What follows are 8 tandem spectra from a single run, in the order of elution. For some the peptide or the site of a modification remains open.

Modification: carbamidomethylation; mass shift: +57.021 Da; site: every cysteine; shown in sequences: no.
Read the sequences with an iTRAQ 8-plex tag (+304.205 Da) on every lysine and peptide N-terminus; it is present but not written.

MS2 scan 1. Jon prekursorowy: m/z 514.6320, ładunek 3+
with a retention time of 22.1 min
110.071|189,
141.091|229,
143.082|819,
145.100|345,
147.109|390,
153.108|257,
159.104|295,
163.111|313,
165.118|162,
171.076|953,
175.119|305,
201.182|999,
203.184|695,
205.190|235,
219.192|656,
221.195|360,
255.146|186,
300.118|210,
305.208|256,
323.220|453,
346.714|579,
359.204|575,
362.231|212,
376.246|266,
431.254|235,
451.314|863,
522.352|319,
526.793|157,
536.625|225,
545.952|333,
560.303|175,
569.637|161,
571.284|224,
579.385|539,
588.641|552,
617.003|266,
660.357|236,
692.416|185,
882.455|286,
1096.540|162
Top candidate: AKYPDSPR [fairly high]
Peak assignments: 175.119: y1; 359.204: y3; 571.284: y5; 376.246: b1; 255.146: y2-NH3

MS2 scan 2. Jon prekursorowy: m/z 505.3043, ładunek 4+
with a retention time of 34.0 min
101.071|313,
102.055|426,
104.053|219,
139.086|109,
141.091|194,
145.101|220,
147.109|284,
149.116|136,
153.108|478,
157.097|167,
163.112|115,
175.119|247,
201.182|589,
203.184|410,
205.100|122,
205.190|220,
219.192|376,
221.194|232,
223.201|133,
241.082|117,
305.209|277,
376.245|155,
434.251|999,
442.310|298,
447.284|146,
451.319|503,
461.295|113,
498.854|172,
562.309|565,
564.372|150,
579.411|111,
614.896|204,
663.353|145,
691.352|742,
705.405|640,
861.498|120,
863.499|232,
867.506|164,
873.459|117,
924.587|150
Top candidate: EQEVTMLKK [high]
Peak assignments: 451.319: y1; 442.310: y2++; 498.854: y3++; 564.372: y4++; 614.896: y5++; 434.251: b1; 562.309: b2; 691.352: b3; 873.459: b5-H2O; 663.353: a3; 101.071: Imm-Q; 102.055: Imm-E; 104.053: Imm-M; 305.209: intact tag

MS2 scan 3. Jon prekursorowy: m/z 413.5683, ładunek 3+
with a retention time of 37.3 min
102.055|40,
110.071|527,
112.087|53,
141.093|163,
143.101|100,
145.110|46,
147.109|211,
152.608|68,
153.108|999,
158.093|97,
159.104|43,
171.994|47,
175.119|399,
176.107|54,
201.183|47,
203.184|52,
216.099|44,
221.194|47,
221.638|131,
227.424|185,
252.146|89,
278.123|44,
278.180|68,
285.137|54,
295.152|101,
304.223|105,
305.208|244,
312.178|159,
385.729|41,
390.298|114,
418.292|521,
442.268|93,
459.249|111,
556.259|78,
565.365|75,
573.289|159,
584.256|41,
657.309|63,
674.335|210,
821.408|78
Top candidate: IFTNFHR [low]; else LFTNFHR [low]
These differ only by I and L, which have the same mass.
Peak assignments (best match): 175.119: y1; 312.178: y2; 459.249: y3; 573.289: y4; 674.335: y5; 821.408: y6; 418.292: b1; 565.365: b2; 158.093: y1-NH3; 295.152: y2-NH3; 556.259: y4-NH3; 657.309: y5-NH3; 390.298: a1; 216.099: internal-TN; 285.137: internal-FH; 110.071: Imm-H; 112.087: Imm-R-NH3

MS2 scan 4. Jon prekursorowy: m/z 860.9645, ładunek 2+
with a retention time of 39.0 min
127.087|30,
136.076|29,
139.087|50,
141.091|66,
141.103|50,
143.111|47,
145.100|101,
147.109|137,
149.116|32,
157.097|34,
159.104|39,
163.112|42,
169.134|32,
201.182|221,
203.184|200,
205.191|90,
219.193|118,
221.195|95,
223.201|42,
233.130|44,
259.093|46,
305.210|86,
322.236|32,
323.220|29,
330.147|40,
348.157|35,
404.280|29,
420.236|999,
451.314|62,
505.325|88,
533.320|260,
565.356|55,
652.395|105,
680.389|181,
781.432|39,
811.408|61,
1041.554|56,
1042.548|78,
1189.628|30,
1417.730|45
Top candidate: DIFPYSENK [high]
Peak assignments: 451.314: y1; 565.356: y2; 781.432: y4; 1041.554: y6; 420.236: b1; 533.320: b2; 680.389: b3; 505.325: a2; 652.395: a3; 136.076: Imm-Y; 305.210: intact tag

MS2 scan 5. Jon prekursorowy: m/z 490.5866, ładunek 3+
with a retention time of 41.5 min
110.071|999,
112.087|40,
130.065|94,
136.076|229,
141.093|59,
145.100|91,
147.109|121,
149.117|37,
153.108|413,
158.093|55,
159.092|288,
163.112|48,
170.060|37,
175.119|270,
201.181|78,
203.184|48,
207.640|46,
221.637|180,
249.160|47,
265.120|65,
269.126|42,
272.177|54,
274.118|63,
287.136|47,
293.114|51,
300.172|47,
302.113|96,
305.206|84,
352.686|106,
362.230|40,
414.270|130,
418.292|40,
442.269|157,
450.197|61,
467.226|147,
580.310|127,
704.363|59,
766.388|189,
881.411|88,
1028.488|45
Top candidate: HFDWLYER [high]
Peak assignments: 175.119: y1; 467.226: y3; 580.310: y4; 766.388: y5; 881.411: y6; 1028.488: y7; 442.269: b1; 221.637: b1++; 704.363: b3; 352.686: b3++; 158.093: y1-NH3; 287.136: y2-NH3; 450.197: y3-NH3; 414.270: a1; 265.120: internal-YE-CO; 272.177: internal-WL-CO; 274.118: internal-DW-CO; 293.114: internal-YE; 300.172: internal-WL; 302.113: internal-DW; 110.071: Imm-H; 112.087: Imm-R-NH3; 136.076: Imm-Y; 159.092: Imm-W

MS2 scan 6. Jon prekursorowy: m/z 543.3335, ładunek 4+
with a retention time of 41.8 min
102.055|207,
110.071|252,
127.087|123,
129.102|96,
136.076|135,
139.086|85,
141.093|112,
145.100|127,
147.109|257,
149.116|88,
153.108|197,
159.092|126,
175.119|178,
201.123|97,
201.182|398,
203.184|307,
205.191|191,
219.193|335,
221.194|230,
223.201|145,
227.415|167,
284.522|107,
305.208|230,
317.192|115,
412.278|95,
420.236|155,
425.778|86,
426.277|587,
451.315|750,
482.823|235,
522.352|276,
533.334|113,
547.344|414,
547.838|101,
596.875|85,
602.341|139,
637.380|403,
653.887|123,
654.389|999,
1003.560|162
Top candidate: NKLEVDIIDAK [high]
Peak assignments: 451.315: y1; 522.352: y2; 637.380: y3; 426.277: b2++; 482.823: b3++; 547.344: b4++; 596.875: b5++; 654.389: b6++; 102.055: Imm-E

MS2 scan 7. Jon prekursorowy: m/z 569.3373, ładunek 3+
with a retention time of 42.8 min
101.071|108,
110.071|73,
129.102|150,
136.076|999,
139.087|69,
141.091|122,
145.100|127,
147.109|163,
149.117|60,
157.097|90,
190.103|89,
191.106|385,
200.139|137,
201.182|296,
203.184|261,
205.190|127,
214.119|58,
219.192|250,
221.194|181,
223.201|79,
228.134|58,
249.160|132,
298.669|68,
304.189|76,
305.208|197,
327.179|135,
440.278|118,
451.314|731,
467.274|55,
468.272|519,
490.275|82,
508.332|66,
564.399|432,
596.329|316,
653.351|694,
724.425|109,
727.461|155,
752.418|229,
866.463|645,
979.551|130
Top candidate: YQGVNLYIK [high]
Peak assignments: 451.314: y1; 564.399: y2; 727.461: y3; 468.272: b1; 596.329: b2; 653.351: b3; 752.418: b4; 866.463: b5; 979.551: b6; 440.278: a1; 724.425: a4; 129.102: internal-GV-CO; 157.097: internal-GV; 200.139: internal-NL-CO; 214.119: internal-VN; 228.134: internal-NL; 101.071: Imm-Q; 136.076: Imm-Y; 305.208: intact tag

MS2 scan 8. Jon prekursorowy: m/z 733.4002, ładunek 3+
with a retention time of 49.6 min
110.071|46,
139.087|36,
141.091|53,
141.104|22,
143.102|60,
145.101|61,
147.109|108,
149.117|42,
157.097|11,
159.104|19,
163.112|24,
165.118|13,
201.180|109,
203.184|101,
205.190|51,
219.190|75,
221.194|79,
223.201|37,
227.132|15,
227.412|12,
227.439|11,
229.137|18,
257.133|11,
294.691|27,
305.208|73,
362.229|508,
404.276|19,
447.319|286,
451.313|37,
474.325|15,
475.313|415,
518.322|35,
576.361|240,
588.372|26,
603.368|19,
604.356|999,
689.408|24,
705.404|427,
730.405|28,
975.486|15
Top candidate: VNPDMNFEVFIHK [fairly high]
Peak assignments: 451.313: y1; 588.372: y2; 294.691: y2++; 404.276: b1; 518.322: b2; 730.405: b4; 975.486: b6; 110.071: Imm-H

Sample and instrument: Sample origin: Capra hircus. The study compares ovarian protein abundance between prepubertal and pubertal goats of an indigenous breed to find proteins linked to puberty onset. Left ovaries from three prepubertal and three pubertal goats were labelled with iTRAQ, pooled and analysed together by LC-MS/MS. Ovarian proteins extracted, trypsin digested, iTRAQ labelled and pooled; Easy-nLC 1200 C18 nano-LC (60 min gradient) coupled to Orbitrap Exploris 480, nano-ESI positive, data-dependent acquisition with HCD. Conditions of this sample: strain: Anhui white goat; material: ovary; itraq mix: prepubertal and pubertal ovaries. Protease for the digest: trypsin.